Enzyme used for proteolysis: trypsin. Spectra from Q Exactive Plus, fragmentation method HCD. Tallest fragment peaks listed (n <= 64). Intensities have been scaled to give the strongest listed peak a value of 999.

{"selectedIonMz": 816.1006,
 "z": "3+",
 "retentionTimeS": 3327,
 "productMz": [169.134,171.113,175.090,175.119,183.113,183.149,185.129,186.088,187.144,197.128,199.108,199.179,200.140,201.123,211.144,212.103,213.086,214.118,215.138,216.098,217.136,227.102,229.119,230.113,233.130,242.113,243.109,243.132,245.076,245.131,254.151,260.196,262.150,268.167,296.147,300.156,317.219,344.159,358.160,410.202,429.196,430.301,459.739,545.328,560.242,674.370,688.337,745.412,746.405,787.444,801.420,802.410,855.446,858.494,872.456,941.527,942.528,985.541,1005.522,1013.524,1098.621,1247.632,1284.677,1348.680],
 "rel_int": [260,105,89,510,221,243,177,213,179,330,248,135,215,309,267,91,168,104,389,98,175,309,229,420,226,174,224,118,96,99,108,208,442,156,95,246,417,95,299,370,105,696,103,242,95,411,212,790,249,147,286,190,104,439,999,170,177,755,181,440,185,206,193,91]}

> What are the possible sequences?
KAMLEDIAILTGGQM[Oxidation]IAEDLGIK
Probability: 0.99
Lower-ranked matches: none in contention

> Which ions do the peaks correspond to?
171.11 [internal LG]; 183.11 [b2-NH3]; 185.13 [internal IA]; 186.09 [internal GQ]; 187.14 [internal LT-CO]; 197.13 [internal LT-H2O]; 200.14 [b2]; 201.12 [internal DI-CO]; 214.12 [b4-NH3 2+]; 215.14 [internal LT]; 216.10 [internal TGG]; 217.14 [internal ML-CO]; 229.12 [internal DI]; 243.11 [internal GGQ]; 243.13 [internal LE]; 245.08 [internal ED]; 245.13 [internal ML]; 260.20 [y2]; 300.16 [internal DIA]; 317.22 [y3]; 344.16 [internal TGGQ]; 358.16 [internal LED]; 429.20 [internal EDIA]; 430.30 [y4]; 545.33 [y5]; 674.37 [y6]; 688.34 [b6]; 745.41 [y7]; 801.42 [b7]; 858.49 [y8]; 872.46 [b8]; 941.53 [y9-CH4SO]; 942.53 [y9-CH4SO 13C]; 985.54 [b9]; 1005.52 [y9]; 1098.62 [b10]; 1247.63 [y12]; 1284.68 [y13-CH4SO]; 1348.68 [y13]

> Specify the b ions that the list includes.
b2, b6, b7, b8, b9 and b10.

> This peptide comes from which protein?
Chaperonin GroEL (groL1, A0A9W6LQP1, Methylocystis echinoides), residues 286 to 308.